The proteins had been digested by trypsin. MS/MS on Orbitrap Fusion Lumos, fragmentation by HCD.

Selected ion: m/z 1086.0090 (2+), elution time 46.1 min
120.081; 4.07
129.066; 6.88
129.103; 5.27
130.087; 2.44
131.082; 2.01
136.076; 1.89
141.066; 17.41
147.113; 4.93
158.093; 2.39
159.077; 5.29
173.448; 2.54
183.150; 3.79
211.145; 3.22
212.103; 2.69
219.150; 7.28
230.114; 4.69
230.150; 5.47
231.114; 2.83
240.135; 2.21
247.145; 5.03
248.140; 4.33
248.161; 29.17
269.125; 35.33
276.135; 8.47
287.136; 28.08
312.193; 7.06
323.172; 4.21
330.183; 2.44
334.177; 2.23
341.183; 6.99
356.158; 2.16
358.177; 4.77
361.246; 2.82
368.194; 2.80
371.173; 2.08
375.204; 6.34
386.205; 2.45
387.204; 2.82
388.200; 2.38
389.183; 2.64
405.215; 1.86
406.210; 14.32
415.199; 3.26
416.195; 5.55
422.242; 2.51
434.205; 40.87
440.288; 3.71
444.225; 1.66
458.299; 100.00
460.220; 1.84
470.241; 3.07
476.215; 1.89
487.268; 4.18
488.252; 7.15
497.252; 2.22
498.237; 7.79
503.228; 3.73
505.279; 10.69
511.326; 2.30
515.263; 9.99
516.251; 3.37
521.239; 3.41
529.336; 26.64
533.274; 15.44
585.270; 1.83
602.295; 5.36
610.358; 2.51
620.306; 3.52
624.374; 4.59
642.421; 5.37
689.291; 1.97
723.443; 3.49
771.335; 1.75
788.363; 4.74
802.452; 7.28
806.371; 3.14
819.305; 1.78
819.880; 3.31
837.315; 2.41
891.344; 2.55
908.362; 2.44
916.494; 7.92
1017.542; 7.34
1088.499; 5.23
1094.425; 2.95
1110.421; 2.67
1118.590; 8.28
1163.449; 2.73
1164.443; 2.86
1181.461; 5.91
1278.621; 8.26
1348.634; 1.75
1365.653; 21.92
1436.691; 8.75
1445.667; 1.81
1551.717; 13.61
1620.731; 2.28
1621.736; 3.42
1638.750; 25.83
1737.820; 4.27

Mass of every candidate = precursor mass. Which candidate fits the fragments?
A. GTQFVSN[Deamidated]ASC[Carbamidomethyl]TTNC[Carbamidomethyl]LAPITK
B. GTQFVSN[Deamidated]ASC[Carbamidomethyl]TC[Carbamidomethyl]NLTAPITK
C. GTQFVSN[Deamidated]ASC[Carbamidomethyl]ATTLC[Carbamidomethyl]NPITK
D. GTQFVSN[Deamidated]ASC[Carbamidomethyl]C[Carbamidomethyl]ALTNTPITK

Answer A: GTQFVSN[Deamidated]ASC[Carbamidomethyl]TTNC[Carbamidomethyl]LAPITK. Tally of matched b and y ions: 23 for A, 20 for B, 18 for C and 18 for D.

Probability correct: 0.99
Identified fragments:
immonium F	120.081
y1-H2O+	129.103
y1-NH3+	130.087
a2+	131.082
b2-H2O+	141.066
y1+	147.113
b2+	159.077
internal PI-CO	183.150
internal PI	211.145
internal TQ-H2O	212.103
internal FV-CO	219.150
internal TQ	230.114
y2-H2O+	230.150
internal FV	247.145
internal QF-CO	248.140
y2+	248.161
b3-H2O+	269.125
internal QF	276.135
b3+	287.136
internal PIT	312.193
internal FVS	334.177
y3+	361.246
internal QFV	375.204
a4+	406.210
b4-H2O+	416.195
b4+	434.205
y4-H2O+	440.288
y4+	458.299
a5+	505.279
y5-H2O+	511.326
b5-H2O+	515.263
b5-NH3+	516.251
y5+	529.336
b5+	533.274
b6-H2O+	602.295
b6+	620.306
y6+	642.421
b8-H2O+	788.363
y7+	802.452
b8+	806.371
y15++	819.880
y8+	916.494
y9+	1017.542
y10+	1118.590
y11+	1278.621
y12-NH3+	1348.634
y12+	1365.653
y13+	1436.691
y14+	1551.717
y15-H2O+	1620.731
y15-NH3+	1621.736
y15+	1638.750
y16+	1737.820